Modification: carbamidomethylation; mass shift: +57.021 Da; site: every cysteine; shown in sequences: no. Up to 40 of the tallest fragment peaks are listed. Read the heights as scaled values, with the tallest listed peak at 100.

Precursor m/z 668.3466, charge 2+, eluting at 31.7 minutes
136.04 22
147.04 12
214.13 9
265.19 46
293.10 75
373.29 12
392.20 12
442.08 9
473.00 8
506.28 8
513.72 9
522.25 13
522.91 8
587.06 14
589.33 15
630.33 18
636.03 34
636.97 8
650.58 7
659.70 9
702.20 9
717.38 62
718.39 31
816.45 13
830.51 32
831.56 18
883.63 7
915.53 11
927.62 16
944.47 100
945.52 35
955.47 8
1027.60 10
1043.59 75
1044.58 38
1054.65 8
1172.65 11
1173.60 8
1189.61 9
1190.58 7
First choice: YEVNLSTRPEK [99%]
Theoretical neutral mass: 1334.6830 Da
Intensity explained: 74%
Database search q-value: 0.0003
Observed mass: 1334.679 Da
Order not shown by the fragments: T7-R8, P9-E10
Peaks accounted for:
147.04 y1
265.19 a2
293.10 b2
373.29 y3
392.20 b3
473.00 y8++
506.28 b4
587.06 y10++
630.33 y5
717.38 y6
718.39 y6 isotope
830.51 y7
831.56 y7 isotope
944.47 y8
945.52 y8 isotope
1043.59 y9
1044.58 y9 isotope
1172.65 y10
1173.60 y10 isotope
1189.61 b10
1190.58 b10 isotope

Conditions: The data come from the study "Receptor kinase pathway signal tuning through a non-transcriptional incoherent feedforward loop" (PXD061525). The analysed material came from Arabidopsis thaliana. Sample conditions: treatment: CLE45 peptide; material: roots; dose: 20 nM; time: 3 h treatment; extract: anti-GFP immunoprecipitate, gel lane 15-250 kDa. The digesting enzyme was trypsin. The experiment used Orbitrap Fusion as its mass spectrometer. Low-resolution MS/MS; allow 0.5 m/z on fragment masses.